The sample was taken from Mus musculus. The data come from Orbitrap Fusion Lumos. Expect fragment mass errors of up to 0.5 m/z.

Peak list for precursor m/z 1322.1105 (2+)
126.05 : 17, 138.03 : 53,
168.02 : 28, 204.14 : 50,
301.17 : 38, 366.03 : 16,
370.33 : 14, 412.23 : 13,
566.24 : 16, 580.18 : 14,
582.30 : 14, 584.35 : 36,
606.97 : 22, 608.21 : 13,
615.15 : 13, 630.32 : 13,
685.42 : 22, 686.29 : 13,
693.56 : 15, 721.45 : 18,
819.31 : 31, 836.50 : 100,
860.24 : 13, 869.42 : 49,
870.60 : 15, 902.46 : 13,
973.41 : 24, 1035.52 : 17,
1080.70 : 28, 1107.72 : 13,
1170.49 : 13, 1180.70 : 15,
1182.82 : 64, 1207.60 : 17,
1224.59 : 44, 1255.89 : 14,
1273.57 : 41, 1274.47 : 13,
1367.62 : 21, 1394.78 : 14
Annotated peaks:
y2 +GK	204.14
y3 +P	301.17
b6	721.45
b7 +D	836.50
b9 +AQ	1035.52
b13	1394.78
y4-H3PO4	370.33
y6-H3PO4	584.35
y7-H3PO4	685.42
y11-H3PO4	1080.70
a6	693.56
p-H3PO4++	1273.57
y7-H3PO4 M+1	686.29
Proposed sequence: REHANIDAQSGSQAPNPSTTIS(+79.97)PGK, 80%; alternatively REHANIDAQSGSQAPNPSTT(+79.97)ISPGK, 5%; alternatively REHANIDAQSGSQAPNPS(+79.97)TTISPGK, 5%; alternatively REHANIDAQSGSQAPNPST(+79.97)TISPGK, 5%
Positional isomers that this scan does not fully resolve.
Source protein: NAD-dependent protein deacetylase sirtuin-2 (Sirt2, Q8VDQ8)
Precursor neutral mass: 2642.206 Da